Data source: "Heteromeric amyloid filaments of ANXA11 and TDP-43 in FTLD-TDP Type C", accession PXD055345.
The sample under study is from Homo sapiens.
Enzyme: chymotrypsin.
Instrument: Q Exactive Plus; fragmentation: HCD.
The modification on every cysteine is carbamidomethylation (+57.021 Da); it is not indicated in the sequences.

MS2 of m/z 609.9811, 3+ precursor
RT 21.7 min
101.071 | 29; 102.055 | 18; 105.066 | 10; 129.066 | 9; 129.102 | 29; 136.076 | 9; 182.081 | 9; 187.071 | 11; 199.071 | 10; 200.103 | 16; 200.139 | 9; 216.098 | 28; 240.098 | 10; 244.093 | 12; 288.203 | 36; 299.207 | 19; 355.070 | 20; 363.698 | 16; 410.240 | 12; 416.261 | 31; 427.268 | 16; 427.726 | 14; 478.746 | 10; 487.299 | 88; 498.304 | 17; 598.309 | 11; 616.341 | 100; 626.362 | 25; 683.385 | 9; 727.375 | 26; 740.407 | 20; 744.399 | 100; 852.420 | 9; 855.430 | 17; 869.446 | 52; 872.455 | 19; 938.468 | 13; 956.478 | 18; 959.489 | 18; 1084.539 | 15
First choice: KAVQAQGGESQQEAQRL
Confidence: very high, 99%
Modified residues: none
Calculated monoisotopic mass: 1826.9235 Da
Precursor mass error: -1.1 ppm
Intensity explained: 87%
Cleavages seen: 14 of 16
From protein: Nuclear mitotic apparatus protein 1 (NUMA1, Q14980)
Protein positions: 1573-1589
Neutral mass: 1826.921 Da
Residues whose order the peaks leave open: K1-A2, R16-L17
Explained peaks:
101.071 | 29 Q immonium; 102.055 | 18 E immonium; 105.066 | 10 none; 129.066 | 9 none; 129.102 | 29 none; 136.076 | 9 none; 182.081 | 9 none; 187.071 | 11 int GE; 199.071 | 10 none; 200.103 | 16 int QA; 200.139 | 9 b2; 216.098 | 28 int SQ; 240.098 | 10 none; 244.093 | 12 int GGE; 288.203 | 36 y2; 299.207 | 19 b3; 355.070 | 20 none; 363.698 | 16 y6-H2O++; 410.240 | 12 b4-NH3; 416.261 | 31 y3; 427.268 | 16 b4; 427.726 | 14 y7-H2O++; 478.746 | 10 b10++; 487.299 | 88 y4; 498.304 | 17 b5; 598.309 | 11 none; 616.341 | 100 y5; 626.362 | 25 b6; 683.385 | 9 b7; 727.375 | 26 y6-NH3; 740.407 | 20 b8; 744.399 | 100 y6; 852.420 | 9 b9-NH3; 855.430 | 17 y7-NH3; 869.446 | 52 b9; 872.455 | 19 y7; 938.468 | 13 b10-H2O; 956.478 | 18 b10; 959.489 | 18 y8; 1084.539 | 15 b11